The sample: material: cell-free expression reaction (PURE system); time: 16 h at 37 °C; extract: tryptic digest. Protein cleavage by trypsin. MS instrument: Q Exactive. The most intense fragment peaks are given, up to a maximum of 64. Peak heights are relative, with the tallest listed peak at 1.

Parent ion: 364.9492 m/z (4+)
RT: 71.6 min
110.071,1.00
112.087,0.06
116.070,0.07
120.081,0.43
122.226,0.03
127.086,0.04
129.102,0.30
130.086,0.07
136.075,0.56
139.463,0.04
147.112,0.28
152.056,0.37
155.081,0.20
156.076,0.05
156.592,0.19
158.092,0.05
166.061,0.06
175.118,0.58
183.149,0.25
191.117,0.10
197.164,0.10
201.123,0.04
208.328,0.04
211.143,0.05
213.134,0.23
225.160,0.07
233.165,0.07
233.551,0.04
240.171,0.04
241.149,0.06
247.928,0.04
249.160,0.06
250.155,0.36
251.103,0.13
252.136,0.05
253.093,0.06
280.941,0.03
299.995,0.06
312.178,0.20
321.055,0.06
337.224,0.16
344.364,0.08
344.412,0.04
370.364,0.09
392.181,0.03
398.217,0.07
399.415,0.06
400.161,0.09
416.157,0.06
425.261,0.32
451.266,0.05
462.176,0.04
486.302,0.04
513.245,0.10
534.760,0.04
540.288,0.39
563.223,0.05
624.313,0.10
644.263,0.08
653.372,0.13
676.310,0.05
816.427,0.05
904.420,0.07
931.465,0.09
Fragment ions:
175.118,y1 +R
312.178,y2 +H
156.592,y2 2+
425.261,y3 +L
213.134,y3 2+
540.288,y4 +D
653.372,y5 +L
816.427,y6 +Y
931.465,y7 +D
534.760,y8 2+ +H
158.092,y1-NH3
225.160,b2-NH3
624.313,b5-NH3
253.093,HD internal
392.181,DYL internal
398.217,LFH internal
400.161,FHD internal
416.157,HDY internal
513.245,LFHD internal
563.223,FHDY internal
110.071,imm(H)
112.087,imm(R-NH3)
120.081,imm(F)
136.075,imm(Y)
Candidates, best first:
1. KLFHDYLDLHR: very strong
Modified residues: none; Calculated monoisotopic mass: 1455.7623 Da; Backbone bonds with an ion: 8 of 10; Protein match: Glycerol-3-phosphate acyltransferase (plsB, P58130); Precursor neutral mass: 1455.768 Da; Termini: one end was not made by the enzyme